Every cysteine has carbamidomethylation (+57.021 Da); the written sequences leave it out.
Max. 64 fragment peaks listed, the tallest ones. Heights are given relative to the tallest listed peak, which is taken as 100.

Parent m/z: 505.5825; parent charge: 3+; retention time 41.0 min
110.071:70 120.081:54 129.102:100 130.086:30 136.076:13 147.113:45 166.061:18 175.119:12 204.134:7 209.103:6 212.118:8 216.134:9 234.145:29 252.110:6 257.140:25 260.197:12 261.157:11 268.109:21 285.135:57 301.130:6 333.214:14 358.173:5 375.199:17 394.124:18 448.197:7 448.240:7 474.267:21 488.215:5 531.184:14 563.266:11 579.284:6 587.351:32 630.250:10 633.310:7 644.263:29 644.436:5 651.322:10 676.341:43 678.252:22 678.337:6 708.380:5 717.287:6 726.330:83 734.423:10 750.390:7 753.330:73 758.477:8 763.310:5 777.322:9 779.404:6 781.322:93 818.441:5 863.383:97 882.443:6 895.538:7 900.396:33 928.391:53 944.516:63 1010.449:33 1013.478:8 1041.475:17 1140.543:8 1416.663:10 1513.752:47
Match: AEDRGDHFLVNGGK
Est. probability: 0.99
PTMs: none; Theoretical neutral mass: 1513.7274 Da; Matched intensity: 47%; Bond coverage: 8 of 13; Observed mass: 1513.726 Da
Peak assignments:
immonium H 110.07
immonium F 120.08
y(1)-H2O 129.10
y(1)-NH3 130.09
y(1) 147.11
y(2) 204.13
y(3) 261.16
y(4)-NH3 358.17
y(4) 375.20
y(5) 474.27
y(6) 587.35
b(6) 644.26
y(7) 734.42
a(7) 753.33
b(7)-H2O 763.31
b(7) 781.32
a(8) 900.40
b(8) 928.39
a(9) 1013.48
b(9) 1041.48
b(10) 1140.54
Likely interfering peptide: FHYDDVSK (2+, m/z 505.73): y(2) 234.15, b(2) 285.14, y(3) 333.21, b(3) 448.20, y(4) 448.24, y(5) 563.27, b(5) 678.25, y(6) 726.33, b(6) 777.32, y(7) 863.38

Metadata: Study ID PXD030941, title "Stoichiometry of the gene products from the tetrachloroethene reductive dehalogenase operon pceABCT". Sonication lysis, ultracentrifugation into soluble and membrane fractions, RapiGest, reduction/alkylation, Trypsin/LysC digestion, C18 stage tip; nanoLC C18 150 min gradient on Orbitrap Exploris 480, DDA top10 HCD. The peptides come from proteins digested with trypsin. The instrument in this experiment was Orbitrap Exploris 480.